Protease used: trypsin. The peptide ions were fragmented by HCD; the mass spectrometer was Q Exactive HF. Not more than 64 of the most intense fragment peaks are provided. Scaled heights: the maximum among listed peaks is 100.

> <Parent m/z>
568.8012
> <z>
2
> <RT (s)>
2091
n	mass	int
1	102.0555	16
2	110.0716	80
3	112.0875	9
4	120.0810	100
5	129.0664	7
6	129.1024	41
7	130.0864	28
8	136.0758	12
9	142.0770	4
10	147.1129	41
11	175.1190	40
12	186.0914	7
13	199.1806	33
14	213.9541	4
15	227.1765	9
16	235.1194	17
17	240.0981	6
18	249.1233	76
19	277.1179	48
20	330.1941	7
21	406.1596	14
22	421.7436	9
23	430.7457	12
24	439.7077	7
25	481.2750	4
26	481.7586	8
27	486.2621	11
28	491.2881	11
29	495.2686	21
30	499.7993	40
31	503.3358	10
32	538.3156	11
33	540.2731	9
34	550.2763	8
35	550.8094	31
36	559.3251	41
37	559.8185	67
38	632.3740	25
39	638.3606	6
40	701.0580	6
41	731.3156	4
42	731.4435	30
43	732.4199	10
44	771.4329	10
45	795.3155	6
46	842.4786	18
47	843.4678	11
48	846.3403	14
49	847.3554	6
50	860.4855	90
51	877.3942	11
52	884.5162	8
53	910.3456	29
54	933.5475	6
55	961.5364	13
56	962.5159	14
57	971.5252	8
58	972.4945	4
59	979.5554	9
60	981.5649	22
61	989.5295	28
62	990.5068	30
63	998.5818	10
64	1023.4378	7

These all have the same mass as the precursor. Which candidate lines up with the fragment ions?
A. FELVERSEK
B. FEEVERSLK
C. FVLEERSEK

The answer is FEEVERSLK, option B. Matched ions (b and y): 7 for A, 10 for B and 4 for C.

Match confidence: near certain
Explained peaks: 102.0555 immonium E | 112.0875 immonium R-NH3 | 120.0810 immonium F | 129.1024 y1-H2O+ | 130.0864 y1-NH3+ | 147.1129 y1+ | 249.1233 a2+ | 277.1179 b2+ | 406.1596 b3+ | 421.7436 y7-H2O++ | 430.7457 y7++ | 486.2621 y8-H2O++ | 495.2686 y8++ | 503.3358 y4+ | 632.3740 y5+ | 731.4435 y6+ | 842.4786 y7-H2O+ | 843.4678 y7-NH3+ | 860.4855 y7+ | 971.5252 y8-H2O+ | 989.5295 y8+